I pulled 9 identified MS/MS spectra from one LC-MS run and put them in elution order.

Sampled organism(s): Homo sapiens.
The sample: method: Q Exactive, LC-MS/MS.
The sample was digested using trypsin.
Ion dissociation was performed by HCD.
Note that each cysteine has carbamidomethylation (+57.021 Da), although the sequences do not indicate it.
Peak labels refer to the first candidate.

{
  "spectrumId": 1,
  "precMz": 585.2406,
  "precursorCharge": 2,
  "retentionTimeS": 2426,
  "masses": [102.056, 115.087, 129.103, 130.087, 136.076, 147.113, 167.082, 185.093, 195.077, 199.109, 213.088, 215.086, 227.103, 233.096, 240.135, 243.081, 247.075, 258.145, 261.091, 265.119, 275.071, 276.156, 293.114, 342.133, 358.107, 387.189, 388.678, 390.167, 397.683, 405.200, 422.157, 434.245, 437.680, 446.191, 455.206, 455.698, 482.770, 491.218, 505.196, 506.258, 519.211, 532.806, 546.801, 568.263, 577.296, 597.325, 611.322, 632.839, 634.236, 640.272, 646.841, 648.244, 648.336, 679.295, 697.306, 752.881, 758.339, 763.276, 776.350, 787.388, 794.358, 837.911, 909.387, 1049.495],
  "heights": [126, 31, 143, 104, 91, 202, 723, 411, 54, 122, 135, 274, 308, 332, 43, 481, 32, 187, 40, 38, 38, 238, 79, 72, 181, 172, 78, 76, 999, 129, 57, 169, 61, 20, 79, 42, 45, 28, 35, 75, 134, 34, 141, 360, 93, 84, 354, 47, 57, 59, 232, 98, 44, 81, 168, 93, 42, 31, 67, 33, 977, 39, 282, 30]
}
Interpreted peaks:
a1	102.056
y1-H2O	129.103
y1-NH3	130.087
immonium Y	136.076
y1	147.113
int. DP-CO	185.093
int. PE-CO	199.109
int. DP	213.088
int. PE	227.103
a2	233.096
b2-H2O	243.081
int. MD	247.075
y2-H2O	258.145
b2	261.091
int. EY-CO	265.119
y2	276.156
int. EY	293.114
int. DPE	342.133
b3-H2O	358.107
y3-H2O	387.189
y6-H2O^2	388.678
int. PEY	390.167
y6^2	397.683
y3	405.200
int. EYE	422.157
y7-H2O^2	446.191
int. DPEY	505.196
int. PEYE	519.211
y4	568.263
y5-H2O	679.295
y5	697.306
y6-H2O	776.350
y6	794.358
y7	909.387
Peptide: EMDPEYEEK
Assignment confidence: almost certain

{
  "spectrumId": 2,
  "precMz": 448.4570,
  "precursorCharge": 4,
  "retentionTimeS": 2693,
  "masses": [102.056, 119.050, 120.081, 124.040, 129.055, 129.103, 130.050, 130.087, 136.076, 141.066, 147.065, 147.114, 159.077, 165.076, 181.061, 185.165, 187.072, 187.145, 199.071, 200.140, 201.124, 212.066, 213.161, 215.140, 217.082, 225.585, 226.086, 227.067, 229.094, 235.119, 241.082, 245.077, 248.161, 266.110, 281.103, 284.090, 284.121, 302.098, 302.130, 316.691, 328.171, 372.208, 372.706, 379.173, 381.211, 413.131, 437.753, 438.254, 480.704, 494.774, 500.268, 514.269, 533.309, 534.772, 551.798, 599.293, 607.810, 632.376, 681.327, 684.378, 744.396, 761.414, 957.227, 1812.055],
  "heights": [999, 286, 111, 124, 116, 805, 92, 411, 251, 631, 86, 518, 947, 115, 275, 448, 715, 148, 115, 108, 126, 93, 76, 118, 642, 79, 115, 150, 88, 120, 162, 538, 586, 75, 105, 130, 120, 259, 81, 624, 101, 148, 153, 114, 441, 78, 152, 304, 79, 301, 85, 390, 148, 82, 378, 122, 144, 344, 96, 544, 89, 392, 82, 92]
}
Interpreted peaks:
immonium E	102.056
y1-H2O	129.103
y1-NH3	130.087
y1	147.114
a2	159.077
b2	187.072
int. ED-CO	217.082
int. ED-H2O	227.067
int. NN	229.094
int. ED	245.077
y2	248.161
b3-H2O	284.090
b3	302.098
y5^2	316.691
y6-H2O^2	372.208
y6^2	381.211
b4-H2O	413.131
y7^2	437.753
y8^2	494.774
y4	533.309
y9^2	551.798
y10-NH3^2	607.810
y5	632.376
y6-NH3	744.396
y6	761.414
Peptide: GEDEEENNLEVRETK
Assignment confidence: almost certain

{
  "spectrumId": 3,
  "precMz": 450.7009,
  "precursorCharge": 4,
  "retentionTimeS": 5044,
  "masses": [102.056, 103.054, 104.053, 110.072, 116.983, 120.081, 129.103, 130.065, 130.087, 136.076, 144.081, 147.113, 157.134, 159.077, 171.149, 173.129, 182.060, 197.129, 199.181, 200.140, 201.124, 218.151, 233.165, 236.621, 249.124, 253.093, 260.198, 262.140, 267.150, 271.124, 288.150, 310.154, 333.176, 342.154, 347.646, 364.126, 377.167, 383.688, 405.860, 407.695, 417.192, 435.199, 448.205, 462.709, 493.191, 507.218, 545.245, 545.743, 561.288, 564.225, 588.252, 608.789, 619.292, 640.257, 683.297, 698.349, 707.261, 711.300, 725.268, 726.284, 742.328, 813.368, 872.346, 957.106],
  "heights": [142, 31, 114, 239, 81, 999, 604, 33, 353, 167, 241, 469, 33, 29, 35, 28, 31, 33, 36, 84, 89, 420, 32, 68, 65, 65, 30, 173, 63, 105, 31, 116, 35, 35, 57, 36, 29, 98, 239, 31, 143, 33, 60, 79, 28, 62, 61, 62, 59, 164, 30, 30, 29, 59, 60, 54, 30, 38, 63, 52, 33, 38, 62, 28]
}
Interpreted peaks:
immonium E	102.056
immonium M	104.053
immonium H	110.072
immonium F	120.081
y1-H2O	129.103
y1-NH3	130.087
y1	147.113
y2-H2O	200.140
y2-NH3	201.124
y2	218.151
int. DH	253.093
b2-NH3	271.124
b2	288.150
y3	333.176
b3	417.192
y4	448.205
y8-H2O^2	462.709
y9^2	545.245
y9^2 13C	545.743
y5	561.288
b4	564.225
y11-H2O^2	683.297
y6	698.349
b5	711.300
y7	813.368
Peptide: MREM(ox)FFEDHIDDAK
Assignment confidence: almost certain

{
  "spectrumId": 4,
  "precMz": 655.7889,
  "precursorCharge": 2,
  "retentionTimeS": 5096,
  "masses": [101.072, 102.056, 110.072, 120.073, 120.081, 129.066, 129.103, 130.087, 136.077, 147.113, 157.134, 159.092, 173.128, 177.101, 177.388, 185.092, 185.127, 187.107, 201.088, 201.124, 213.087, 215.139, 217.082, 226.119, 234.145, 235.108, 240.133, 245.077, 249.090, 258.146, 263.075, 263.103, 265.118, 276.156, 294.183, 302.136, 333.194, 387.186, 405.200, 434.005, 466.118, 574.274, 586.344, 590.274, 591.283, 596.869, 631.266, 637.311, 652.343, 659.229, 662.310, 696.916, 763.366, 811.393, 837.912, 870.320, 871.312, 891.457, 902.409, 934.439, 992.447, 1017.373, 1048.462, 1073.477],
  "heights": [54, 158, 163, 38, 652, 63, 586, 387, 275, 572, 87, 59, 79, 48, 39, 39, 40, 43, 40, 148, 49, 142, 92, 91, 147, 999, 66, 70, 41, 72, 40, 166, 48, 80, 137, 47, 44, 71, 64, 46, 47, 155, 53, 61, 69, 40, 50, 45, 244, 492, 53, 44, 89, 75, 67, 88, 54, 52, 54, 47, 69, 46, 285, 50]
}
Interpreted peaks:
immonium E	102.056
immonium F	120.081
y1-H2O	129.103
y1-NH3	130.087
y1	147.113
immonium W	159.092
a2	235.108
y2-H2O	258.146
b2	263.103
y2	276.156
y3-H2O	387.186
y3	405.200
y4	591.283
y5	662.310
y6	763.366
y8	934.439
y10	1048.462
Peptide: N(deam)FGGGNTAWEEK
Assignment confidence: almost certain

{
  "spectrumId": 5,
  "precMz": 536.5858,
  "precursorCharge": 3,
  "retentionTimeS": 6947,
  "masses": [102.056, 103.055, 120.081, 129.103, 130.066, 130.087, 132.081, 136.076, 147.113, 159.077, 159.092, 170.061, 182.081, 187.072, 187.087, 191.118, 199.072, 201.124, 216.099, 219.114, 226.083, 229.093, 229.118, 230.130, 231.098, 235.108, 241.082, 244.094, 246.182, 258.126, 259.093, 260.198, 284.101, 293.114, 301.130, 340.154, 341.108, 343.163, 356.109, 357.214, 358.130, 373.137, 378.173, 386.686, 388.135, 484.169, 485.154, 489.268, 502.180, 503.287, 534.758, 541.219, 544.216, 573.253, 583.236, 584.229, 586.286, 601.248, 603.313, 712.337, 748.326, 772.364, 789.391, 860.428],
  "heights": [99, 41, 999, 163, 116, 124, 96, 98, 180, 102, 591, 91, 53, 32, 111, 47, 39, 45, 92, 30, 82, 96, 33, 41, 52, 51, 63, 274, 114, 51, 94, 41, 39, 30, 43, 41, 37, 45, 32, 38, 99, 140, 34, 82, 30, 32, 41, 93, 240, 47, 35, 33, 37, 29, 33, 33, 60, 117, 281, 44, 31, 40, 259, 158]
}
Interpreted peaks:
immonium E	102.056
immonium F	120.081
y1-H2O	129.103
y1-NH3	130.087
y1	147.113
immonium W	159.092
int. FA-CO	191.118
int. EV-CO	201.124
a2	216.099
int. FA	219.114
b2-H2O	226.083
int. NN	229.093
int. EV	229.118
int. AW-CO	230.130
int. EE-CO	231.098
int. EE-H2O	241.082
b2	244.094
y2	246.182
int. AW	258.126
int. EE	259.093
int. WN	301.130
int. NEV	343.163
b3-NH3	356.109
y3-H2O	357.214
b3	373.137
y6-NH3^2	386.686
int. EEE	388.135
b4-H2O	484.169
b4-NH3	485.154
y4	489.268
b4	502.180
int. WNNE	544.216
a5	573.253
b5-H2O	583.236
y5-NH3	586.286
b5	601.248
y5	603.313
y6-NH3	772.364
y6	789.391
y7	860.428
Peptide: NEEEVFAWNNEVK
Assignment confidence: almost certain

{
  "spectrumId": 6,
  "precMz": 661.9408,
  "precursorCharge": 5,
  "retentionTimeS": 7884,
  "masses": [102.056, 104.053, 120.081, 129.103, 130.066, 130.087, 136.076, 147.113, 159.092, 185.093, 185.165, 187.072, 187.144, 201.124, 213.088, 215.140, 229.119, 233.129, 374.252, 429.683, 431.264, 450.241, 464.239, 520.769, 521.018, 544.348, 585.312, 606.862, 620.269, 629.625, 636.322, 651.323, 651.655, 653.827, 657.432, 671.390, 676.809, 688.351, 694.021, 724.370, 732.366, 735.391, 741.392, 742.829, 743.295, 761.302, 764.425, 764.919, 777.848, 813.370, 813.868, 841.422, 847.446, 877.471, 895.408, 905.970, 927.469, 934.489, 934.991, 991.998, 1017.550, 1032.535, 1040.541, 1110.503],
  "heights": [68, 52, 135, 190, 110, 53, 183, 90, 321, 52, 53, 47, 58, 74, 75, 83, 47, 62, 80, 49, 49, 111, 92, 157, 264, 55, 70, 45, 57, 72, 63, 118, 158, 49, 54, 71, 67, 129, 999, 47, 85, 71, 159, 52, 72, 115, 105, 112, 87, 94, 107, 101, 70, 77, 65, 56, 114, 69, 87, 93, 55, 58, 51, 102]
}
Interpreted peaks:
immonium E	102.056
y1-H2O	129.103
y1-NH3	130.087
y1	147.113
immonium W	159.092
int. DP-CO	185.093
int. DA	187.072
int. ID-CO	201.124
int. DP	213.088
int. ID	229.119
y3	374.252
b8^2	464.239
y16^3	585.312
y11^2	606.862
y30^5	636.322
b12-NH3^2	653.827
y12^2	671.390
y20^3	694.021
b7-NH3	724.370
y21^3	732.366
b7	741.392
y14^2	764.425
y16^2	877.471
y17^2	905.970
b8	927.469
y18^2	934.489
y18^2 13C	934.991
y19^2	991.998
b9	1040.541
Peptide: KIDAAQNWLADPN(deam)GGPEGEEQIRGALAEARK
Assignment confidence: highly likely

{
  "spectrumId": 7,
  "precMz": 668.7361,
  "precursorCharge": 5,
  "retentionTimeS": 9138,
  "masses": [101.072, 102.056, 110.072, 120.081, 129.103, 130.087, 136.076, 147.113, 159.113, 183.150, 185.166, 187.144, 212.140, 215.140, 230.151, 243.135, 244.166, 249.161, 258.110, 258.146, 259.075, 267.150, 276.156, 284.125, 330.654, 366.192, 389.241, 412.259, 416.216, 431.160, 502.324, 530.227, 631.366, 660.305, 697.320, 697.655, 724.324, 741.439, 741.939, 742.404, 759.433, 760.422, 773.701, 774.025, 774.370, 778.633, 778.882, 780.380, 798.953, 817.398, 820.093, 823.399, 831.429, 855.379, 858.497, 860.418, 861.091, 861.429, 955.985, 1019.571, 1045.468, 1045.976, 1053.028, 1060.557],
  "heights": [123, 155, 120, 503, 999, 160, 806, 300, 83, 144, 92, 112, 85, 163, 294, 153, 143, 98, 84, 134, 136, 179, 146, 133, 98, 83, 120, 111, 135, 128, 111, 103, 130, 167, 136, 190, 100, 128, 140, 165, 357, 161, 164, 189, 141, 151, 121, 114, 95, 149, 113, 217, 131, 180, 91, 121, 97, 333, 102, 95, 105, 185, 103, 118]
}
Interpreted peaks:
immonium Q	101.072
immonium E	102.056
immonium H	110.072
immonium F	120.081
y1-H2O	129.103
y1-NH3	130.087
immonium Y	136.076
y1	147.113
b2-H2O	212.140
int. IE-CO	215.140
b2	230.151
int. IE	243.135
int. QE	258.110
y2-H2O	258.146
y2	276.156
int. PAD	284.125
b6^2	330.654
y3	389.241
int. PADM(ox)	431.160
y4	502.324
int. PADM(ox)V	530.227
y5	631.366
b6	660.305
y6-NH3	742.404
y6	759.433
b21^3	773.701
y20^3	780.380
y21^3	823.399
y7	858.497
y16^2	955.985
y18^2	1053.028
Peptide: TKPADM(ox)VIEAYGHGQRTFGENYVQELLEK
Assignment confidence: almost certain

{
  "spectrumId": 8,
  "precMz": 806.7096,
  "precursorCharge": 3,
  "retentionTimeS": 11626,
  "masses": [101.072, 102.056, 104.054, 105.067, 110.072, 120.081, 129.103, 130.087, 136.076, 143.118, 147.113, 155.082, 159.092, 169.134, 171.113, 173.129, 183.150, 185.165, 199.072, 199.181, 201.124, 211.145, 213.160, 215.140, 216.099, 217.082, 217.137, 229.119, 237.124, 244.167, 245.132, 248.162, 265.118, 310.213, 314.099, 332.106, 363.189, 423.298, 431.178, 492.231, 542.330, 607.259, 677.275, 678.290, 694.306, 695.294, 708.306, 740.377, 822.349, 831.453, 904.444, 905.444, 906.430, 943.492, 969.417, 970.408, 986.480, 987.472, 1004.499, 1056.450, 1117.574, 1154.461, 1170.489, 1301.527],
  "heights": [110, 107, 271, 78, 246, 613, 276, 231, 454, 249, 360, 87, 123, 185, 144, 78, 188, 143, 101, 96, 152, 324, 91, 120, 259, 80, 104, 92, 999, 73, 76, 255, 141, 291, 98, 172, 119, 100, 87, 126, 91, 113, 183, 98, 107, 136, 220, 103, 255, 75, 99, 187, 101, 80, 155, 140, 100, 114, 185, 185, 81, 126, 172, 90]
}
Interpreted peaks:
immonium E	102.056
immonium M	104.054
immonium F	120.081
y1-H2O	129.103
y1-NH3	130.087
immonium Y	136.076
y1	147.113
int. PL-CO	183.150
int. LV-CO	185.165
int. N(deam)T-H2O	199.072
int. PL	211.145
int. LV	213.160
int. NT	216.099
int. N(deam)T	217.082
int. LM-CO	217.137
a2	237.124
int. LM	245.132
y2	248.162
b2	265.118
int. VPL	310.213
y3	363.189
int. PLVL	423.298
int. N(deam)TDV	431.178
y4	492.231
y5	607.259
b6-H2O	677.275
b6	695.294
y6	708.306
y7	822.349
y8	969.417
b9-H2O	986.480
b9-NH3	987.472
b9	1004.499
y9	1056.450
b10	1117.574
y10	1170.489
y11	1301.527
Peptide: TYN(deam)TDVPLVLMNSFNTDEDTK
Assignment confidence: almost certain

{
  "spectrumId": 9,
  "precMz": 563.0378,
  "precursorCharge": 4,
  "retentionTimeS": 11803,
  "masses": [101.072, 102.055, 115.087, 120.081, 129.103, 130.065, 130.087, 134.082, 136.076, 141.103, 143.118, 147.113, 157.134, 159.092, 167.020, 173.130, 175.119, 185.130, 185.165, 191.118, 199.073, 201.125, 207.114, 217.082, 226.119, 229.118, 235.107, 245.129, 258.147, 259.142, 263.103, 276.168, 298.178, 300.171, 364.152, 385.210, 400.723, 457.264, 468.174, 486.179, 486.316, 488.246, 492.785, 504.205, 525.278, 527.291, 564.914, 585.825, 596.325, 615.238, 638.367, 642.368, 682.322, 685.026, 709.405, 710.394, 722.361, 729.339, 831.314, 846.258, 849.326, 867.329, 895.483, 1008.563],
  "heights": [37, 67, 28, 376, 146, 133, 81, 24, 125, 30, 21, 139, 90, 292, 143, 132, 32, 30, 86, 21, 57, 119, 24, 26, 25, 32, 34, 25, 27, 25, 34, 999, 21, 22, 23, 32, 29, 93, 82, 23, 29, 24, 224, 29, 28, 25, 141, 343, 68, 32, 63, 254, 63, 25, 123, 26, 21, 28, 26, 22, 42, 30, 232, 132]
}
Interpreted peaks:
a1	102.055
immonium F	120.081
int. AI-CO	157.134
immonium W	159.092
int. TV-CO	173.130
y1	175.119
int. AI	185.130
int. TV	201.125
a2	217.082
int. FD-CO	235.107
y2-NH3	259.142
int. FD	263.103
y2	276.168
int. LW	300.171
int. TFD	364.152
y7^2	400.723
y8^2	457.264
b5-H2O	486.179
y4	488.246
y9^2	492.785
y10^2	585.825
y11^2	642.368
b8-H2O	849.326
b8	867.329
Peptide: EDTGTFDTVLWAIGRVPDTR
Assignment confidence: highly likely